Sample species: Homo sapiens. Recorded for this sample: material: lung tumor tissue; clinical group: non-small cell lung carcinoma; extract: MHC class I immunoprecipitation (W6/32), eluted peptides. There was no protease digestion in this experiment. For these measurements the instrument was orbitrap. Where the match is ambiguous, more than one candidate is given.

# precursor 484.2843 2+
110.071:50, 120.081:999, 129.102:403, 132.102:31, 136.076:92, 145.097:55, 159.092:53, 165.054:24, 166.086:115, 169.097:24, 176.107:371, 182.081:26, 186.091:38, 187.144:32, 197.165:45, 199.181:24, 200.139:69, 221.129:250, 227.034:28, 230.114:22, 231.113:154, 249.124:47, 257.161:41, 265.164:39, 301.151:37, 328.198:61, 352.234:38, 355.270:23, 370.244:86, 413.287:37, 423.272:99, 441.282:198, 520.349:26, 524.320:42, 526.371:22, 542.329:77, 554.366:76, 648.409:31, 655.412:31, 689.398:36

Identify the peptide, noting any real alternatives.
FTAGAKLLF, probability 98%

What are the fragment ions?
166.086 [y1], 520.349 [y4], 648.409 [y6], 249.124 [b2], 689.398 [b7], 231.113 [b2-H2O], 221.129 [a2], 200.139 [int AK], 230.114 [int TAG], 257.161 [int GAK], 301.151 [int TAGA], 328.198 [int AGAK], 355.270 [int KLL], 370.244 [int GAKL], 120.081 [immonium F]

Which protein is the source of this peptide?
Signal transducer and activator of transcription 2 (STAT2, P52630), residues 262 to 270.